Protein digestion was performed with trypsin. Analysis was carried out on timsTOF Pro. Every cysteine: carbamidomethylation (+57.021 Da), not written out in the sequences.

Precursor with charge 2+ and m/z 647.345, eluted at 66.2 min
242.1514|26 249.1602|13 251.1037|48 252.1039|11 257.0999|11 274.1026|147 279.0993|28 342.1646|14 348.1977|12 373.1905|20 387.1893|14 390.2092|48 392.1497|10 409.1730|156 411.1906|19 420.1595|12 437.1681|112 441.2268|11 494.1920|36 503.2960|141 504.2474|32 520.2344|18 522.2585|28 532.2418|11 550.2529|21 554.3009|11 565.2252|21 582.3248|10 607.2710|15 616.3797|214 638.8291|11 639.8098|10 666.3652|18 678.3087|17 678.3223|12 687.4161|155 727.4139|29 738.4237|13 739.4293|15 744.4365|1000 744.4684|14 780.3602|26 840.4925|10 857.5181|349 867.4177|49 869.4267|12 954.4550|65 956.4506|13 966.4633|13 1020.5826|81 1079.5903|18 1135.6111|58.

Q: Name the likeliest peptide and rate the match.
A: SADYIGALLSQR
Probability correct: 0.99
Could also be: none found

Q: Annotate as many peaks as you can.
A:
242.1514	int IGA
251.1037	int DY-28
274.1026	b3
279.0993	int DY
390.2092	y3
409.1730	a4
437.1681	b4
503.2960	y4
522.2585	a5
532.2418	b5-18
550.2529	b5
607.2710	b6
616.3797	y5
638.8291	precursor-17^2
678.3087	b7
687.4161	y6
727.4139	y7-17
744.4365	y7
840.4925	y8-17
857.5181	y8
1020.5826	y9
1135.6111	y10

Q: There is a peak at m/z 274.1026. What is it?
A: Peak m/z 274.1026 -> b3: the first 3 residues (SAD), charge 1+.

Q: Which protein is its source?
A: RNA helicase (EDS130_LOCUS10239, A0A814ACH4, Adineta ricciae), residues 617 to 628 (not unique: other genes encoding it, 8).